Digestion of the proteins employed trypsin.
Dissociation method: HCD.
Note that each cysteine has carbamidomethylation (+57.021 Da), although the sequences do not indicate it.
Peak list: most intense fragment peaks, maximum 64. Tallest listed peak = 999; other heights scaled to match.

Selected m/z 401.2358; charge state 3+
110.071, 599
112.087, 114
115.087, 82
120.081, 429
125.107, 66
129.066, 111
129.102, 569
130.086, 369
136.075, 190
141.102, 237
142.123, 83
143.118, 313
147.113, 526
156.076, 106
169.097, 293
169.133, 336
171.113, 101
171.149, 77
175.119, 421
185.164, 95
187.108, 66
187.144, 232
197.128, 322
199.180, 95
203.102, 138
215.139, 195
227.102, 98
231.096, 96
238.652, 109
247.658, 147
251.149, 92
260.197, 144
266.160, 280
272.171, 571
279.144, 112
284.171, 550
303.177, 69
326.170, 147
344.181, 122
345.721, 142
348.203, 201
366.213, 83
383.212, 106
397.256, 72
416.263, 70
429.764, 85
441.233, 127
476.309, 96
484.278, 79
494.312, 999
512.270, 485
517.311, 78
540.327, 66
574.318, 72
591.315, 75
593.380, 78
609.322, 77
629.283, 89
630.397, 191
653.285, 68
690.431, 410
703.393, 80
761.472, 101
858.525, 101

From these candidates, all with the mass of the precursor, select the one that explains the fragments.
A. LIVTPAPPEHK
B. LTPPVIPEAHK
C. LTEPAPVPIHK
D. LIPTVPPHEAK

C, namely LTEPAPVPIHK.

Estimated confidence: 0.99
Assignments:
- Imm-H, 110.071
- y1-H2O, 129.102
- y1-NH3, 130.086
- internal PA-CO, 141.102
- y1, 147.113
- internal PA, 169.097
- a2, 187.144
- b2-H2O, 197.128
- internal TE-CO, 203.102
- b2, 215.139
- internal EP, 227.102
- internal TE, 231.096
- y4++, 247.658
- internal IH, 251.149
- y2-H2O, 266.160
- y2, 284.171
- b3-H2O, 326.170
- b3, 344.181
- y6++, 345.721
- internal PIH, 348.203
- y3, 397.256
- y8++, 429.764
- b4, 441.233
- a5, 484.278
- y4, 494.312
- b5, 512.270
- b6-H2O, 591.315
- y5, 593.380
- b6, 609.322
- y6, 690.431
- y7, 761.472
- y8, 858.525